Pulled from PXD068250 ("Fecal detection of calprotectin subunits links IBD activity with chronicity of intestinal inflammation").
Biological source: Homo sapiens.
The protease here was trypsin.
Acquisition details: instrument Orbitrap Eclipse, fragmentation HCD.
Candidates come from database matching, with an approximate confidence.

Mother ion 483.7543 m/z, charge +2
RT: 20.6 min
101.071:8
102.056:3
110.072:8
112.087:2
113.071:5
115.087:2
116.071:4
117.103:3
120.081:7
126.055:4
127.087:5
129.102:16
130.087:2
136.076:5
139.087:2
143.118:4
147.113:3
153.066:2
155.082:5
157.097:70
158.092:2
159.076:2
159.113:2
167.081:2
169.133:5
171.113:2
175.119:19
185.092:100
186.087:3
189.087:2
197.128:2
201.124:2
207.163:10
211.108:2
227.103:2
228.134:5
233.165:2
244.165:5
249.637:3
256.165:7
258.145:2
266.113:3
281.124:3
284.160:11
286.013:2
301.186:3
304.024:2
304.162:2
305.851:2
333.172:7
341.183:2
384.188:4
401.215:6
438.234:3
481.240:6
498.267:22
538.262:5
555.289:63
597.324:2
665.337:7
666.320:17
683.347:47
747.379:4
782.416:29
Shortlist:
1. (+26)-SAVQGPPER: strong, 85%
Modifications: an acetaldehyde adduct on the N-terminus
Precursor mass error: +1.0 ppm
Explained intensity: 79%
Backbone bonds with an ion: 7 of 8
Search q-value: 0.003
Neutral mass: 965.494 Da
Residues whose order the peaks leave open: S1-A2
Peaks accounted for: 101.07: Q immonium | 102.06: E immonium | 112.09: R-NH3 immonium | 127.09: int GP-CO | 143.12: int AV-CO | 155.08: int GP | 157.10: a2 | 158.09: y1-NH3 | 167.08: b2-H2O | 171.11: int AV | 175.12: y1 | 185.09: b2 | 186.09: int QG | 227.10: int PE | 228.13: int VQ | 249.64: y4++ | 256.17: a3 | 284.16: b3 | 304.16: y2 | 333.17: y6-H2O++ | 384.19: y3-NH3 | 401.22: y3 | 481.24: y4-NH3 | 498.27: y4 | 538.26: y5-NH3 | 555.29: y5 | 665.34: y6-H2O | 666.32: y6-NH3 | 683.35: y6 | 782.42: y7